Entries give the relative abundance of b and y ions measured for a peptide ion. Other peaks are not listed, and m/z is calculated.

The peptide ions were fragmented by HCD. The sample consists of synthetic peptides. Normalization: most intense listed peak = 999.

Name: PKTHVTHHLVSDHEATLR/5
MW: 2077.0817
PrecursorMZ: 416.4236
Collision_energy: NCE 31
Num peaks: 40
175.119 599 y1+
226.155 125 b2+
230.648 75 y4++
232.634 125 b4++
282.169 75 b5++
288.203 175 y2+
313.503 100 b8+++
327.203 25 b3+
351.198 100 b9+++
363.698 425 y6++
384.221 50 b10+++
389.251 475 y3+
401.222 300 b7++
413.232 275 b11+++
421.212 175 y7++
426.558 225 y11+++
451.574 175 b12+++
460.288 999 y4+
464.262 75 b4+
464.728 524 y8++
469.751 375 b8++
472.244 100 y12+++
497.260 50 b13+++
505.927 100 y13+++
514.262 450 y9++
526.293 125 b9++
538.950 75 y14+++
563.330 50 b5+
570.804 150 y10++
575.828 50 b10++
584.636 25 y15+++
589.330 774 y5+
639.333 125 y11++
664.378 25 b6+
676.857 175 b12++
726.389 100 y6+
801.437 100 b7+
841.416 50 y7+
928.448 125 y8+
1027.517 50 y9+

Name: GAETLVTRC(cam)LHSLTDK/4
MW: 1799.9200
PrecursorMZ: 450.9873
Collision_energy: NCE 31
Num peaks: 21
129.066 629 b2+
147.113 419 y1+
234.126 123 y6+++
258.108 49 b3+
262.140 136 y2+
350.685 99 y6++
363.187 210 y3+
410.880 123 y10+++
443.903 259 y11+++
476.271 123 y4+
481.598 382 y12+++
515.280 592 y13+++
558.294 185 y14+++
563.304 469 y5+
565.293 99 y9++
615.817 641 y10++
665.351 999 y11++
700.362 210 y6+
721.893 567 y12++
772.417 160 y13++
973.477 62 y8+

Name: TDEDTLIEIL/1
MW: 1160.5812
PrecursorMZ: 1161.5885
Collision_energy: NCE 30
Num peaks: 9
217.082 355 b2+
245.186 111 y2+
346.124 411 b3+
374.229 78 y3+
461.151 699 b4+
562.199 533 b5+
675.283 999 b6+
788.367 422 b7+
917.410 311 b8+

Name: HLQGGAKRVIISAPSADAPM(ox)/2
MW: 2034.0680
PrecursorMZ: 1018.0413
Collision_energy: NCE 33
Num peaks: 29
166.053 90 y1+
251.150 200 b2+
263.106 999 y2+
334.143 110 y3+
379.209 30 b3+
530.822 10 b10++
564.289 10 b6+
587.364 20 b11++
630.880 20 b12++
666.399 80 b13++
692.384 10 b7+
704.292 90 y7+
714.925 20 b14++
758.441 30 b15++
775.329 10 y8+
793.960 50 b16++
848.485 20 b8+
851.473 330 b17++
886.992 280 b18++
935.518 30 b19++
947.553 20 b9+
1060.637 40 b10+
1173.721 70 b11+
1260.754 20 b12+
1331.791 140 b13+
1586.912 20 b16+
1656.874 10 y17+
1701.939 190 b17+
1772.977 120 b18+

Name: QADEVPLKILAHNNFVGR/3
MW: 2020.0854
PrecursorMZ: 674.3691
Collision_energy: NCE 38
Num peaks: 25
175.119 230 y1+
200.103 130 b2+
232.140 160 y2+
315.130 70 b3+
331.209 120 y3+
422.215 320 y7++
444.173 70 b4+
457.733 140 y8++
478.277 120 y4+
514.275 120 y9++
543.241 20 b5+
570.817 120 y10++
592.320 270 y5+
634.865 290 y11++
691.407 130 y12++
706.363 739 y6+
739.933 360 y13++
843.422 839 y7+
911.502 20 y16++
914.459 999 y8+
1027.543 939 y9+
1140.627 559 y10+
1268.722 180 y11+
1381.806 30 y12+
1478.859 100 y13+

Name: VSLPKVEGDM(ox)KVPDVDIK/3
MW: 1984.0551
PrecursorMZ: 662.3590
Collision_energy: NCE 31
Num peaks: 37
147.113 280 y1+
187.108 220 b2+
260.197 719 y2+
300.192 20 b3+
343.690 40 y6++
375.224 110 y3+
393.224 10 y7++
457.271 20 y8++
474.292 200 y4+
525.340 20 b5+
530.789 140 y9++
589.319 40 y5+
600.818 60 b11++
616.813 20 y11++
624.408 50 b6+
650.352 180 b12++
681.334 30 y12++
686.372 999 y6+
698.879 30 b13++
730.869 60 y13++
753.451 40 b7+
756.392 40 b14++
785.440 190 y7+
794.916 50 y14++
843.443 380 y15++
863.440 100 b16++
899.985 40 y16++
913.535 40 y8+
925.499 110 b9+
943.501 80 y17++
1060.571 10 y9+
1072.534 30 b10+
1200.629 30 b11+
1232.619 20 y11+
1299.698 20 b12+
1361.662 20 y12+
1460.730 10 y13+

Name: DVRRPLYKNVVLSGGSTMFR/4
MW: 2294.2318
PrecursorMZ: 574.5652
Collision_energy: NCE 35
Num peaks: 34
175.119 509 y1+
215.103 30 b2+
264.156 40 b4++
277.641 30 y4++
321.157 30 y5++
322.187 150 y2+
381.552 40 b9+++
414.575 160 b10+++
421.695 30 y8++
447.598 70 b11+++
450.756 20 b7++
453.228 210 y3+
485.293 30 b12+++
514.303 70 b13+++
514.804 170 b8++
527.305 60 b4+
533.311 20 b14+++
552.318 20 b15+++
554.276 300 y4+
571.825 500 b9++
621.359 629 b10++
624.358 40 b5+
641.308 190 y5+
670.893 589 b11++
694.386 30 y18+++
698.329 310 y6+
727.436 210 b12++
755.350 619 y7+
770.952 40 b13++
799.462 40 b14++
827.973 30 b15++
842.383 999 y8+
955.467 410 y9+
1054.535 20 y10+